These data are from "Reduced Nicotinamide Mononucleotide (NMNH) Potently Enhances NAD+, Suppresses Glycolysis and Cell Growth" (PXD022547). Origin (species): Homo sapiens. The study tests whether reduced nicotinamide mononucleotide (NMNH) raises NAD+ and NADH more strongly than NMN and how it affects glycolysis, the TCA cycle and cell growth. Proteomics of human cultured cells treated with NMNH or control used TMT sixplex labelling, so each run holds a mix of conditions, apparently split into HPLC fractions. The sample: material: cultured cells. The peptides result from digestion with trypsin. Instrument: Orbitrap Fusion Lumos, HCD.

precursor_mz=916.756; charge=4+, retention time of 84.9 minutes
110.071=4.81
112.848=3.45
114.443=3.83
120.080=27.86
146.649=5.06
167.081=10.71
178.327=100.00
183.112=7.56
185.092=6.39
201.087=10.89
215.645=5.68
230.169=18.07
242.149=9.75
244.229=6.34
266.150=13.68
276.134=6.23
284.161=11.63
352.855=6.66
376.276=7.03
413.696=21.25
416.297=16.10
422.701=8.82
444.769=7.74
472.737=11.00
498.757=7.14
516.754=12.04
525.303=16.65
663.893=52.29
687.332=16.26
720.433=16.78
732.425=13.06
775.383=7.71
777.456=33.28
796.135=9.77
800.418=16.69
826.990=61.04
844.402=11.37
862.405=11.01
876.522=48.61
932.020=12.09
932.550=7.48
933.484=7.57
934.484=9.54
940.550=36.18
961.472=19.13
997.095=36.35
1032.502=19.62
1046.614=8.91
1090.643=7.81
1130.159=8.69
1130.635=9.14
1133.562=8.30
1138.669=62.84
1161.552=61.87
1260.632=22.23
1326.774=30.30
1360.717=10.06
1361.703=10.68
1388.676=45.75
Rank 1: RETWTTSVAEVQPSVLQVVNLPLVERPVC(cam)K(tmt)
Certainty: firm, 99%
Modified residues: carbamidomethylation on C29 and a TMT 6/10/11-plex tag on K30; Formula: C160[13C]4H272N43[15N]O48S; Calculated mass: 3663.0021 Da; Explained intensity: 67%; Backbone bonds with an ion: 17 of 29; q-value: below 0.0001; Protein: Prothrombin (F2, P00735); Protein positions: 511-540; Protein's organism: Bos taurus; Precursor neutral mass: 3662.995 Da; Residues whose order the peaks leave open: R1-T6, P13-V15, P22-E25, P27-C29
Assignments:
y(18)++	1138.669
b(10)+	1161.552
y(12)++	826.990
y(9)++	663.893
y(13)++	876.522
b(12)+	1388.676
y(15)++	997.095
y(14)++	940.550
y(11)++	777.456
y(9)+	1326.774
b(11)+	1260.632
b(9)+	1032.502
b(8)+	961.472
whole tag	230.169
y(10)++	720.433
PSVLQ internal	525.303
PSV-H2O internal	266.150
y(4)+	732.425
b(9)++	516.754
PSV internal	284.161
b(7)-H2O+	844.402
b(7)+	862.405
AE internal	201.087
PS-H2O internal	167.081
LQ internal	242.149
b(7)-H2O++	422.701
y(18)-NH3++	1130.159
a(10)+	1133.562
y(5)++	444.769
b(6)+	775.383
y(1)+	376.276
PS internal	185.092